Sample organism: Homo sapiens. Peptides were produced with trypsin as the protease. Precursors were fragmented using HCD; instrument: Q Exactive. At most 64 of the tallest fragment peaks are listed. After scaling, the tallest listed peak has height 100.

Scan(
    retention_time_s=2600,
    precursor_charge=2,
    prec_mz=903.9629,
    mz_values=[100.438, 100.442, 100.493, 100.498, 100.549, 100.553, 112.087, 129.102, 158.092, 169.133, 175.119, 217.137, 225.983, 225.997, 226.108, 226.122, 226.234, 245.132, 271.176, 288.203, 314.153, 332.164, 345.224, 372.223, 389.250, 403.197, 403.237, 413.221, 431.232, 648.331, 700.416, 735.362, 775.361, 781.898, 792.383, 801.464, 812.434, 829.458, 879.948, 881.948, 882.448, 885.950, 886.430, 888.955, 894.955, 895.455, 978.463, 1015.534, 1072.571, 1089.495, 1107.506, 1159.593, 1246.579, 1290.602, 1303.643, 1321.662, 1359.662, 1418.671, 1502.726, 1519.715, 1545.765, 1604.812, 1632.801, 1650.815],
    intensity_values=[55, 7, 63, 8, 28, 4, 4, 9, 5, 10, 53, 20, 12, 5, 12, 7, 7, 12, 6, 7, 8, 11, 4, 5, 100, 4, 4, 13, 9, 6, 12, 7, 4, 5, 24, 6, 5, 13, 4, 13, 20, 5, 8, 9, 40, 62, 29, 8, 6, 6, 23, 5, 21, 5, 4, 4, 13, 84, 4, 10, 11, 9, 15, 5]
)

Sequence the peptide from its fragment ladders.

For precursor m/z 903.9629 and charge 2+: neutral mass 1805.911 Da.

y series, read from the C-terminus, beginning at water plus a proton (19.018):
y1 175.119: +156.101 = R
y2 288.203: +113.084 = L/I
y3 389.250: +101.047 = T
y(n) 648.331: +259.081 = a gap that could be C(+57.02) + V, or M + Q
y(n) 735.362: +87.031 = S
y(n) 792.383: +57.021 = G
y(n) 978.463: +186.080 = W
y(n) 1107.506: +129.043 = E
Beyond the last y ion, up to the whole peptide (MH+): 699.41 = a gap of unknown composition

b-ion series, N-terminus onward, starting at 1.007 (a proton):
b2 245.132: +244.125 = a gap that could be F + P, or L/I + M
b3 332.164: +87.032 = S
b4 431.232: +99.068 = V
b6 700.416: +269.184 = a gap that could be L/I + R
b7 829.458: +129.042 = E
b8 1015.534: +186.076 = W
b10 1159.593: +144.059 = a gap that could be G + S
b12 1303.643: +144.050 = a gap that could be G + S
b13 1418.671: +115.028 = D
b14 1519.715: +101.044 = T
b15 1632.801: +113.086 = L/I
From the final b ion to the whole peptide (MH+ minus water): 156.11 = R

That gives <gap 244.125>SV<gap 269.184>EWGS<gap 144.050>DTLR; these steps do not settle the rest. L stands for leucine or isoleucine, which have the same mass.

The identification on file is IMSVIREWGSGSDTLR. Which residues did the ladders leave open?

IM weighs 244.125, for the gap of 244.125.
IR weighs 269.185, for the gap of 269.184.
GS weighs 144.053, for the gap of 144.050.
Peptide mass: 1805.909 Da (calculated).

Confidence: 99%
Ions assigned:
y(1): 175.119
y(2): 288.203
y(3): 389.250
y(6): 648.331
y(7): 735.362
y(8): 792.383
y(9): 978.463
y(10): 1107.506
y(14)++: 781.898
b(2): 245.132
b(3): 332.164
b(4): 431.232
b(6): 700.416
b(7): 829.458
b(8): 1015.534
b(10): 1159.593
b(12): 1303.643
b(13): 1418.671
b(14): 1519.715
b(15): 1632.801
y(1)-NH3: 158.092
y(2)-NH3: 271.176
y(3)-NH3: 372.223
y(8)-NH3: 775.361
y(10)-H2O: 1089.495
y(11)-NH3: 1246.579
y(12)-NH3: 1359.662
y(14)-NH3: 1545.765
b(3)-H2O: 314.153
b(4)-H2O: 413.221
b(7)-NH3: 812.434
a(2): 217.137
a(4): 403.237
a(7): 801.464
a(15): 1604.812
precursor-H2O++: 894.955
precursor-NH3++: 895.455
immonium R-NH3: 112.087